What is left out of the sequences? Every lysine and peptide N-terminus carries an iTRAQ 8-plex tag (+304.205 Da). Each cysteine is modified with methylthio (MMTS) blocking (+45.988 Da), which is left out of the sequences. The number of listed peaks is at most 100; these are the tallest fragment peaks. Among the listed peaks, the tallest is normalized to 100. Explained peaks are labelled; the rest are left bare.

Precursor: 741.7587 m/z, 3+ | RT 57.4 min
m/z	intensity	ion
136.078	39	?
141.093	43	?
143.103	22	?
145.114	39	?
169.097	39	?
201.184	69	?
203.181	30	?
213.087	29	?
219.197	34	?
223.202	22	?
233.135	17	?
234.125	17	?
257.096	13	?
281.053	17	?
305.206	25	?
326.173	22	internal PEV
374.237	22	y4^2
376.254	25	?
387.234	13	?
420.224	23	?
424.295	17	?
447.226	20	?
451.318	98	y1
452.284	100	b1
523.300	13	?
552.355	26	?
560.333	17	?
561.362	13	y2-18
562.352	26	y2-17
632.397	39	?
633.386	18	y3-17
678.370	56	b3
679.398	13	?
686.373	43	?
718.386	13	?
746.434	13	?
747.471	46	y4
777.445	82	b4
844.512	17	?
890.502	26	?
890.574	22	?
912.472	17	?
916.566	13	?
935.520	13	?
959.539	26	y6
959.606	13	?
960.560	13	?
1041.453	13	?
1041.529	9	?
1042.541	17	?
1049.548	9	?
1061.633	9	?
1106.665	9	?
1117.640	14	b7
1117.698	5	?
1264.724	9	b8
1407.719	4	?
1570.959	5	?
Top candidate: FPEVIINFPDPAQK
Certainty: confident, 99%
Molecular formula: C91[13C]14H163N23[15N]2O27; Theoretical neutral mass: 2222.2561 Da; Error: -0.8 ppm; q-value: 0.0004; From protein: Vigilin (HDLBP, Q00341); Residues: 537-550; Species: Homo sapiens; Measured neutral mass: 2222.254 Da; Order not fixed by the main ion series: P2-E3, I5-N7, P9-D10, P11-Q13

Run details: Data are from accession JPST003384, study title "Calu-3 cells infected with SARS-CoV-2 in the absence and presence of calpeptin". Source species: Homo sapiens. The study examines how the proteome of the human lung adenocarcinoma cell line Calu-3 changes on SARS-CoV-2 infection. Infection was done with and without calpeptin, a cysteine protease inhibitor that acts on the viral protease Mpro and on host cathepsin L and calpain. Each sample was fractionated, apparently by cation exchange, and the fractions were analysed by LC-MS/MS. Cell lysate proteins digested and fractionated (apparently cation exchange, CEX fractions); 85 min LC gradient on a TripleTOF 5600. Recorded for this sample: strain: Calu-3; material: cells. Digestion of the proteins employed trypsin. Spectra from TripleTOF 5600.